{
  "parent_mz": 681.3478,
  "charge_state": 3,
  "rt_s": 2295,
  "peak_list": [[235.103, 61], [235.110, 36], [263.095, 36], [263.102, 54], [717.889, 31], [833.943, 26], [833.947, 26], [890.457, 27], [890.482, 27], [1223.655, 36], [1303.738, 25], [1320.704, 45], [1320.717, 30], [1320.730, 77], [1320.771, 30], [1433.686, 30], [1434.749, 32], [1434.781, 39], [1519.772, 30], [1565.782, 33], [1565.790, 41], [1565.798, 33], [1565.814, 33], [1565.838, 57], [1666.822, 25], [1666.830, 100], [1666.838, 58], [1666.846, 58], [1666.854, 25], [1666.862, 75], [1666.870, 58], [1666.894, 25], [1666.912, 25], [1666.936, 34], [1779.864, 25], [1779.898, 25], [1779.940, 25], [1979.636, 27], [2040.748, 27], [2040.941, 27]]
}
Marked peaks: y11 = 1223.655, y12 +P = 1320.717, y13 +N = 1434.749, y13^2+ = 717.889, y14 +M = 1565.798, y15 +T = 1666.846, y15^2+ = 833.943, y16 +I = 1779.940, y16^2+ = 890.482, b2 +DF = 263.102, a2 = 235.110
Top hit: DFITMNPSVVQRAFGGFR
How sure: 90%
Mods: none
Monoisotopic mass: 2041.0204 Da
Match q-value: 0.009
Protein: CMP-N-acetylneuraminate-poly-alpha-2,8-sialyltransferase (ST8SIA4, Q92187)
Location: 186-203
Taxon: Homo sapiens
Order taken from the database: D1-F2, S8-R18

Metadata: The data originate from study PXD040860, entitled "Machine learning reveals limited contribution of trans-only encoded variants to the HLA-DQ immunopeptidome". The sample originates from Homo sapiens. The sample: run type: fraction series; strain: IHW09013; material: HLA-homozygous B lymphoblastoid cells; medium: RPMI with 15% fetal bovine serum and sodium pyruvate; extract: HLA-DQ-bound peptides (SPVL3 antibody affinity eluate); fraction: RP-HPLC fraction 26. Prep note: protease digestion skipped. These spectra were measured on TripleTOF 5600.